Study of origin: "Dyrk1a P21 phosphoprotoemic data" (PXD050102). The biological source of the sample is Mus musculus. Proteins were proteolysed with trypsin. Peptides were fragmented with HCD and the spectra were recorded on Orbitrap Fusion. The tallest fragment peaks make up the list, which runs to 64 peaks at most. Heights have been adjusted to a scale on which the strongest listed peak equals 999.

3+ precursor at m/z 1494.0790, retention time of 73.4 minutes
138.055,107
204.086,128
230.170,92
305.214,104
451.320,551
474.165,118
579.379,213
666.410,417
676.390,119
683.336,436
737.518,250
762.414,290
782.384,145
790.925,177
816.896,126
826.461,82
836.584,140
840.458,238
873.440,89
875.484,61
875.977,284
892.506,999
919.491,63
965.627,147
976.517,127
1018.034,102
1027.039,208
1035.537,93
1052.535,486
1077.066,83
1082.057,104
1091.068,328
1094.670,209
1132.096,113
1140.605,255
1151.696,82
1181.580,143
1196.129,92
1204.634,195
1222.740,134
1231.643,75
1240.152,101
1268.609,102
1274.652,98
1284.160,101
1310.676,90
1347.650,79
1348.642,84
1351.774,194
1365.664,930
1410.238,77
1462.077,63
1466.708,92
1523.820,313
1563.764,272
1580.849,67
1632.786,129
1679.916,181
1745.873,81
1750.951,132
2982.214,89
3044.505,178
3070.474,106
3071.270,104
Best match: [TMTpro]-K[TMTpro]VEEGAEGDGVASNTQVQASALS[Phospho]PTPSEC[Carbamidomethyl]PESQK[TMTpro] (almost certain, 99%)
PTMs: a TMTpro tag on the N-terminus, a TMTpro tag on K1, phosphorylation on S23, carbamidomethylation on C29 and a TMTpro tag on K34 | Monoisotopic mass: 4479.1934 Da | Precursor mass error: +4.9 ppm | Bond coverage: 28 of 33 | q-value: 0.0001 | From protein: Opioid growth factor receptor (Ogfr, Q99PG2) | Precursor neutral mass: 4479.215 Da | Order taken from the database: G8-D9, S20-S23, P30-E31
Fragment ions: 305.214 is cleaved tag; 451.320 is y1; 474.165 is int PSEC[Carbamidomethyl]; 579.379 is y2; 666.410 is y3; 676.390 is b7++; 683.336 is y9++; 737.518 is b1; 762.414 is b9++; 782.384 is y11++; 790.925 is b10++; 816.896 is y12-H3PO4++; 836.584 is b2; 840.458 is b11++; 873.440 is y13-H3PO4++; 875.484 is y5-NH3; 875.977 is b12++; 892.506 is y5; 919.491 is b13++; 965.627 is b3; 976.517 is b14++; 1018.034 is b15-H2O++; 1027.039 is b15++; 1052.535 is y6; 1082.057 is b16-H2O++; 1091.068 is b16++; 1094.670 is b4; 1132.096 is b17-NH3++; 1140.605 is b17++; 1151.696 is b5; 1181.580 is y7; 1196.129 is b18-NH3++; 1204.634 is b18++; 1222.740 is b6; 1231.643 is b19-NH3++; 1240.152 is b19++; 1268.609 is y8; 1274.652 is b20-H2O++; 1310.676 is b21-NH3++; 1347.650 is y9-H2O; 1348.642 is y9-NH3; 1351.774 is b7; 1365.664 is y9; 1410.238 is b23-H3PO4++; 1466.708 is y10; 1523.820 is b9; 1563.764 is y11; 1580.849 is b10; 1632.786 is y12-H3PO4; 1679.916 is b11; 1745.873 is y13-H3PO4; 1750.951 is b12